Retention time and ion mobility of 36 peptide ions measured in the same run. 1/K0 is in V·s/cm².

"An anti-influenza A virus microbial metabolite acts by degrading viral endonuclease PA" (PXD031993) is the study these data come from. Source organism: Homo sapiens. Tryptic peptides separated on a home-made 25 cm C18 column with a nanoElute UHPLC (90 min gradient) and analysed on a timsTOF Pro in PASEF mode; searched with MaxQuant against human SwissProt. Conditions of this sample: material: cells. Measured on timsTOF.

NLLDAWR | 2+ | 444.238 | 52.9 min | 0.790
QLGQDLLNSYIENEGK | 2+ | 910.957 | 61.4 min | 1.124
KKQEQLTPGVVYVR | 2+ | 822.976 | 23.4 min | 1.092
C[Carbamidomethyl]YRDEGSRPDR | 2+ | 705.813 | 6.7 min | 0.956
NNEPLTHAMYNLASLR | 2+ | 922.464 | 56.5 min | 1.179
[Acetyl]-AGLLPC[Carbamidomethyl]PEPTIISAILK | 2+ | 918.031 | 89.1 min | 1.157
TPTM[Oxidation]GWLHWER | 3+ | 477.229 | 43.8 min | 0.786
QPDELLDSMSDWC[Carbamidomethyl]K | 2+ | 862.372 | 62.9 min | 1.083
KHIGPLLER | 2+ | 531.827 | 13.0 min | 0.886
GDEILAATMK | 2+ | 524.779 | 57.0 min | 0.864
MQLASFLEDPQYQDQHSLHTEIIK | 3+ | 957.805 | 61.0 min | 1.057
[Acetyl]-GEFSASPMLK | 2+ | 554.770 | 49.1 min | 0.885
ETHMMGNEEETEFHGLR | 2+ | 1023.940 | 27.8 min | 1.154
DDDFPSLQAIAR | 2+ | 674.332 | 59.8 min | 0.963
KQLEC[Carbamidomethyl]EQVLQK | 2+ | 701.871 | 13.8 min | 0.991
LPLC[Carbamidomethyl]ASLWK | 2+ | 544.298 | 57.3 min | 0.872
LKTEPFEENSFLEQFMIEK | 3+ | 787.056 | 78.3 min | 0.904
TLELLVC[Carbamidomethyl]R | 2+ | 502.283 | 47.6 min | 0.857
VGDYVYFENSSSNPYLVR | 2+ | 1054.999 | 58.7 min | 1.217
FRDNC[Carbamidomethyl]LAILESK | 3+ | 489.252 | 40.7 min | 0.762
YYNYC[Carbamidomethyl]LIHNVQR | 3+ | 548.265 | 33.4 min | 0.861
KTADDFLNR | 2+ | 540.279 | 18.2 min | 0.894
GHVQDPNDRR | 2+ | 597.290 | 2.8 min | 0.894
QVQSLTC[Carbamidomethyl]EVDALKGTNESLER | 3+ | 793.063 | 47.1 min | 1.045
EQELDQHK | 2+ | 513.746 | 6.7 min | 0.837
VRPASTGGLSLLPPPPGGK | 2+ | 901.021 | 44.8 min | 1.126
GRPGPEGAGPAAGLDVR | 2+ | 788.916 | 23.5 min | 1.059
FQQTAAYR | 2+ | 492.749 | 11.0 min | 0.823
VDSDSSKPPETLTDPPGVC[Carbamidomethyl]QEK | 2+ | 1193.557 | 28.0 min | 1.248
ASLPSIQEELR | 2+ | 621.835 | 46.0 min | 0.942
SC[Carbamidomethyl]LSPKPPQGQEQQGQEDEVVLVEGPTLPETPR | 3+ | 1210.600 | 53.5 min | 1.147
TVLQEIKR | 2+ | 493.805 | 17.4 min | 0.855
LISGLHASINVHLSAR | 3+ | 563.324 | 40.6 min | 0.872
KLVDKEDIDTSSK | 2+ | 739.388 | 9.0 min | 0.999
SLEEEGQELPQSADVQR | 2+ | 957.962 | 31.0 min | 1.125
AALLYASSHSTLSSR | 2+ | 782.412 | 26.8 min | 1.111